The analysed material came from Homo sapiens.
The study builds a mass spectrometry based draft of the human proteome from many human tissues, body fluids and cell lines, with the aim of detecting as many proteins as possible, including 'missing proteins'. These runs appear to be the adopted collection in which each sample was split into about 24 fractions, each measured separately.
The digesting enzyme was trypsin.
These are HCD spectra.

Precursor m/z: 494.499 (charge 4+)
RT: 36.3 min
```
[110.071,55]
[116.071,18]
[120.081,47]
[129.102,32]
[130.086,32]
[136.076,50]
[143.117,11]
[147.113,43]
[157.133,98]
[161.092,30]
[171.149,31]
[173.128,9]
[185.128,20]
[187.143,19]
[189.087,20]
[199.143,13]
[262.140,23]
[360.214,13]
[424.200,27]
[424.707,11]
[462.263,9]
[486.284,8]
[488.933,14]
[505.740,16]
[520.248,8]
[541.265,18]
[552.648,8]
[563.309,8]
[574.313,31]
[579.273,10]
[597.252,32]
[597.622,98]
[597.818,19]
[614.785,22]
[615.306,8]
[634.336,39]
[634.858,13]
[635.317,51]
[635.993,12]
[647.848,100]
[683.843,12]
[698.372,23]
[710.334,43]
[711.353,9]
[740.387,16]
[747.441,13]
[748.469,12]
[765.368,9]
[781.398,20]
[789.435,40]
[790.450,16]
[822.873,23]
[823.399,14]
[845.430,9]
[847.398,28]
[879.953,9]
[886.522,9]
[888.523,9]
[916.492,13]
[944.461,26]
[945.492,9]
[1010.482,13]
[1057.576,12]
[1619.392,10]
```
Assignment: ALYRSGVAFYHLGDYDK (99%)
Cleavages seen: 10 of 16 | Species: Homo sapiens | Stretches of unproven order: Y3-V7, G13-Y15
Peak labels:
```
[110.071,55] = immonium H
[116.071,18] = none
[120.081,47] = immonium F
[129.102,32] = y1-H2O
[130.086,32] = y1-NH3
[136.076,50] = immonium Y
[143.117,11] = none
[147.113,43] = y1
[157.133,98] = a2
[161.092,30] = none
[171.149,31] = none
[173.128,9] = none
[185.128,20] = b2
[187.143,19] = none
[189.087,20] = none
[199.143,13] = none
[262.140,23] = y2
[360.214,13] = none
[424.200,27] = y7²⁺
[424.707,11] = none
[462.263,9] = none
[486.284,8] = b4-H2O
[488.933,14] = none
[505.740,16] = y8²⁺
[520.248,8] = none
[541.265,18] = none
[552.648,8] = none
[563.309,8] = none
[574.313,31] = none
[579.273,10] = y9²⁺
[597.252,32] = y5
[597.622,98] = y15³⁺
[597.818,19] = none
[614.785,22] = y10²⁺
[615.306,8] = none
[634.336,39] = none
[634.858,13] = none
[635.317,51] = y16³⁺
[635.993,12] = none
[647.848,100] = none
[683.843,12] = none
[698.372,23] = none
[710.334,43] = y6
[711.353,9] = none
[740.387,16] = none
[747.441,13] = none
[748.469,12] = none
[765.368,9] = none
[781.398,20] = none
[789.435,40] = none
[790.450,16] = none
[822.873,23] = none
[823.399,14] = none
[845.430,9] = none
[847.398,28] = y7
[879.953,9] = none
[886.522,9] = none
[888.523,9] = none
[916.492,13] = none
[944.461,26] = none
[945.492,9] = none
[1010.482,13] = none
[1057.576,12] = none
[1619.392,10] = none
```